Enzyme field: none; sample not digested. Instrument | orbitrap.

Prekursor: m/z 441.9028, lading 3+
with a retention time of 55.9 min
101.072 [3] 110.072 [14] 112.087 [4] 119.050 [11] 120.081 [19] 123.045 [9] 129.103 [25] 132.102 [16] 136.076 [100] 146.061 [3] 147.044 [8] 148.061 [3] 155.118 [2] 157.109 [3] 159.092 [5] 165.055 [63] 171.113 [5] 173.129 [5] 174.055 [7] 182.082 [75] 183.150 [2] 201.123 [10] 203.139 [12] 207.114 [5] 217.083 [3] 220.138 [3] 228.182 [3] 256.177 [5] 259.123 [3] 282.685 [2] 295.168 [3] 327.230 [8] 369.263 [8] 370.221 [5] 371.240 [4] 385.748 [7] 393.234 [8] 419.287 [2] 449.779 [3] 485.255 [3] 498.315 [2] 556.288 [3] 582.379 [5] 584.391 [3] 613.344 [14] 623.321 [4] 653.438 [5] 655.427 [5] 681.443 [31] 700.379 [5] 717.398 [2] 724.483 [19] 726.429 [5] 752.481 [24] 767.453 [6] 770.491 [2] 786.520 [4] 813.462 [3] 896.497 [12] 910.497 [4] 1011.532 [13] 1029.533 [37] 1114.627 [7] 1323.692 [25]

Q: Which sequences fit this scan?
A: RVNKDSLTDLY
Confidence in the match: 99%

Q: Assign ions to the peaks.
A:
y1+ 182.08
y2+ 295.17
b2+ 256.18
b3+ 370.22
b4+ 498.32
b5+ 613.34
b6+ 700.38
b7+ 813.46
b9+ 1029.53
b8-H2O+ 896.50
b9-H2O+ 1011.53
a2+ 228.18
parent+ 1323.69
R-NH3 immonium 112.09
Y immonium 136.08

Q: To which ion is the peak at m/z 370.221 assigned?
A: m/z 370.221 represents b3+, namely the first 3 residues (RVN), charge 1+.

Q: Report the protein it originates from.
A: Ashwin (C2orf49, Q9BVC5), residues 43 to 53.

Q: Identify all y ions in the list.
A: y1 and y2.

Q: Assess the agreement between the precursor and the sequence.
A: That is an error of +2.7 ppm, since the calculated m/z is 441.9016.